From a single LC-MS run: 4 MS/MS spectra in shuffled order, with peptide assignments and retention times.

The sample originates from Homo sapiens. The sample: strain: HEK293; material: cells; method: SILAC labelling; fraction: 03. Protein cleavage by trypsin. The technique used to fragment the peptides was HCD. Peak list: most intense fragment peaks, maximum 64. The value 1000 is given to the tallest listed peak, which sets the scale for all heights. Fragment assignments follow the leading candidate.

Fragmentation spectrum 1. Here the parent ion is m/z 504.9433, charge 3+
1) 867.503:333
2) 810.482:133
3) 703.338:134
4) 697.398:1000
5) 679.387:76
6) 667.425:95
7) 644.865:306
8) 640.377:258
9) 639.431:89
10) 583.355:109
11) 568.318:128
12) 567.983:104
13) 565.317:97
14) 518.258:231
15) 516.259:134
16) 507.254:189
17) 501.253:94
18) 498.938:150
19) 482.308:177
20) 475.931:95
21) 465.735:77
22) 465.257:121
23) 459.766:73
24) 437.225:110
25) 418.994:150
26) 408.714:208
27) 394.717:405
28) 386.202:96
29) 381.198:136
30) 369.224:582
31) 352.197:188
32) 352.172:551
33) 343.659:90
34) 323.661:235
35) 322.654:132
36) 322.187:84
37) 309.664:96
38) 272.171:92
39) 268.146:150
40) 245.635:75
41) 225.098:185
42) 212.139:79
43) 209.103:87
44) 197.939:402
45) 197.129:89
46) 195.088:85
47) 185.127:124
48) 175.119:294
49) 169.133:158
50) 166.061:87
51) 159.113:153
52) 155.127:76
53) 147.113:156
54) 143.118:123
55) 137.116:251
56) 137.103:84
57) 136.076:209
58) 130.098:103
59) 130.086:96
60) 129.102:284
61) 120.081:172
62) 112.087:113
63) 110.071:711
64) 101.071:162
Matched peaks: 101.071 (immonium Q), 110.071 (immonium H), 112.087 (immonium R-NH3), 175.119 (y1), 225.098 (b2), 272.171 (y2), 323.661 (b5^2+), 343.659 (b6-NH3^2+), 352.172 (b6^2+), 352.197 (y3-NH3), 369.224 (y3), 381.198 (b3), 408.714 (b7^2+), 437.225 (b8^2+), 465.735 (b9^2+), 475.931 (y13^3+), 482.308 (y4), 498.938 (p-H2O^3+), 507.254 (b10-H2O^2+), 516.259 (b10^2+), 518.258 (b4), 583.355 (y5), 640.377 (y6), 644.865 (y12^2+), 679.387 (y7-H2O), 697.398 (y7), 703.338 (b6), 810.482 (y8), 867.503 (y9)
Possible sequences:
- SHRHQGLGGTLPPR (firm)
RT (min): 19.5

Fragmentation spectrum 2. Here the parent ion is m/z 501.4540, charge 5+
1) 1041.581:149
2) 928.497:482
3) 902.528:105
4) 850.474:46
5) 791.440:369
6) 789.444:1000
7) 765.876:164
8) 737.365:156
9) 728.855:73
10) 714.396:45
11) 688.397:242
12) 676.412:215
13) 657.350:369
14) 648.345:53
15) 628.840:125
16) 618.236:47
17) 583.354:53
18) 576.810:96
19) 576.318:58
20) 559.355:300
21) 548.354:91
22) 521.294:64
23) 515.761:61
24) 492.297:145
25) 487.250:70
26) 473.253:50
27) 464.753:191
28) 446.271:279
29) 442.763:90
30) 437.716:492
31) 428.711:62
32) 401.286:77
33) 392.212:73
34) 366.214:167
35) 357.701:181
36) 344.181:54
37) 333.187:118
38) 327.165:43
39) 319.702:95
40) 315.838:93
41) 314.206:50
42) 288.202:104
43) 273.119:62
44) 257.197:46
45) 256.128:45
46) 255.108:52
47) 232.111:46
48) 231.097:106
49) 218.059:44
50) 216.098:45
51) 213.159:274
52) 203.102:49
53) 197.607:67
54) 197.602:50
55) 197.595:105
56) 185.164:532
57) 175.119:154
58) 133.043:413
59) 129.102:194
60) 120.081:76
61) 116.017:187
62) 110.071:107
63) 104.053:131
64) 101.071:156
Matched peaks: 101.071 (immonium Q), 104.053 (immonium M), 110.071 (immonium H), 120.081 (immonium F), 129.102 (b2^2+), 133.043 (immonium C(cam)), 175.119 (y1), 216.098 (internal-SQ), 218.059 (internal-GC[Carbamidomethyl]), 255.108 (internal-GSQ-H2O), 256.128 (internal-PGT), 257.197 (b2), 273.119 (internal-GSQ), 288.202 (y2), 327.165 (internal-PGTA), 357.701 (b7^2+), 401.286 (y3), 428.711 (b8-H2O^2+), 437.716 (b8^2+), 464.753 (y7^2+), 487.250 (b9^2+), 515.761 (b10^2+), 521.294 (y8^2+), 548.354 (y4), 576.318 (y9-H2O^2+), 576.810 (y9-NH3^2+), 583.354 (b6), 618.236 (internal-PGTAMC[Carbamidomethyl]), 628.840 (y10^2+), 648.345 (y11-H2O^2+), 657.350 (y11^2+), 676.412 (y5), 714.396 (b7), 728.855 (y12-NH3^2+), 737.365 (y12^2+), 765.876 (y13^2+), 791.440 (y6), 928.497 (y7), 1041.581 (y8)
Possible sequences:
- KKPGTAMC[Carbamidomethyl]VGC[Carbamidomethyl]GSQIHDQFILR (firm)
RT (min): 46.2

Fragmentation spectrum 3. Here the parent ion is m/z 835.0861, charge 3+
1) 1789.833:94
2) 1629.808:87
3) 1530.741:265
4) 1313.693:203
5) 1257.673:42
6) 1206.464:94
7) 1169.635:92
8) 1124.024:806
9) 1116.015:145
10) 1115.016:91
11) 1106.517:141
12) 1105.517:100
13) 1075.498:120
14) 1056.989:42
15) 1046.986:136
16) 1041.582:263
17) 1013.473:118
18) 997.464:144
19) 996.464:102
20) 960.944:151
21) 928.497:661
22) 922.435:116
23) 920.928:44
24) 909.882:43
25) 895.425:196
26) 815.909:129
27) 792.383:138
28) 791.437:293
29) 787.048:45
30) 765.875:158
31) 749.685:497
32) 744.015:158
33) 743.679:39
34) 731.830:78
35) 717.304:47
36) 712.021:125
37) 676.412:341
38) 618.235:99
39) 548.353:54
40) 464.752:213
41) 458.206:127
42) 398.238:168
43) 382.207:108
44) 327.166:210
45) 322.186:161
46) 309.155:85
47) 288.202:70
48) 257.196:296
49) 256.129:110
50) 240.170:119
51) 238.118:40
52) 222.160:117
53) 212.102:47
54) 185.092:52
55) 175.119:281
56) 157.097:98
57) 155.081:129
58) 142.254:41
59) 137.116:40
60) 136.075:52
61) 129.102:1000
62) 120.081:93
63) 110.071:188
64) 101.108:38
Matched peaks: 101.108 (a1), 110.071 (immonium H), 120.081 (immonium F), 129.102 (b2^2+), 155.081 (internal-PG), 157.097 (internal-VG), 175.119 (y1), 238.118 (internal-PGT-H2O), 240.170 (b2-NH3), 256.129 (internal-PGT), 257.196 (b2), 288.202 (y2), 327.166 (internal-PGTA), 458.206 (internal-PGTAM), 464.752 (y7^2+), 548.353 (y4), 618.235 (internal-PGTAMC[Carbamidomethyl]), 676.412 (y5), 731.830 (b14^2+), 749.685 (y20^3+), 765.875 (y13^2+), 791.437 (y6), 792.383 (y21^3+), 895.425 (y15^2+), 928.497 (y7), 960.944 (y16^2+), 996.464 (y17^2+), 1041.582 (y8), 1046.986 (y18^2+), 1075.498 (y19^2+), 1115.016 (y20-H2O^2+), 1124.024 (y20^2+), 1169.635 (y9), 1313.693 (y11), 1530.741 (y13), 1629.808 (y14), 1789.833 (y15)
Possible sequences:
- KKPGTAMC[Carbamidomethyl]VGC[Carbamidomethyl]GSQIHDQFILR (firm)
RT (min): 46.2

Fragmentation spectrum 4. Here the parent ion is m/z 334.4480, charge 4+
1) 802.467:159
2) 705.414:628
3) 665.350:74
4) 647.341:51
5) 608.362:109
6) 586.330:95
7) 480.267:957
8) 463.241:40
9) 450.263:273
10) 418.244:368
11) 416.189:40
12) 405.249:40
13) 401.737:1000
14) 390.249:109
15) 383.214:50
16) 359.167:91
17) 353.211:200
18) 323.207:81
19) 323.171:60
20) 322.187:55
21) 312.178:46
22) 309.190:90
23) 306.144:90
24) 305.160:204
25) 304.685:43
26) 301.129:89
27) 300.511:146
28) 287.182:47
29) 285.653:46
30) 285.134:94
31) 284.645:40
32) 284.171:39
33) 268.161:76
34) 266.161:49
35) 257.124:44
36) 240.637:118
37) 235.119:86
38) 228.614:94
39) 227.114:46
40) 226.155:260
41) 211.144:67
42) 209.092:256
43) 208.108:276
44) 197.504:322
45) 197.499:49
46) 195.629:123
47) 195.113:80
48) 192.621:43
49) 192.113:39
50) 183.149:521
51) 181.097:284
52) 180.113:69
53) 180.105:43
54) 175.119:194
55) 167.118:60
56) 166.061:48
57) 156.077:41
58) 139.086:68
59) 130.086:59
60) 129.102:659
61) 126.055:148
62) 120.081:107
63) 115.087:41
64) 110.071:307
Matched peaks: 110.071 (immonium H), 167.118 (internal-PP-CO), 175.119 (y1), 183.149 (internal-PI-CO), 192.113 (y3^2+), 195.113 (internal-PP), 208.108 (b2-H2O), 209.092 (b2-NH3), 211.144 (internal-PI), 226.155 (internal-PK), 240.637 (y4^2+), 268.161 (y7^3+), 300.511 (y8^3+), 304.685 (y5^2+), 305.160 (b3-H2O), 306.144 (b3-NH3), 312.178 (y2), 323.171 (b3), 323.207 (internal-PPK), 353.211 (y6^2+), 383.214 (y3), 401.737 (y7^2+), 405.249 (internal-PPIP), 418.244 (b4-H2O), 450.263 (y8^2+), 463.241 (y4-NH3), 480.267 (y4), 608.362 (y5), 705.414 (y6), 802.467 (y7)
Possible sequences:
- QPPIPPPKPAHR (firm)
RT (min): 19.9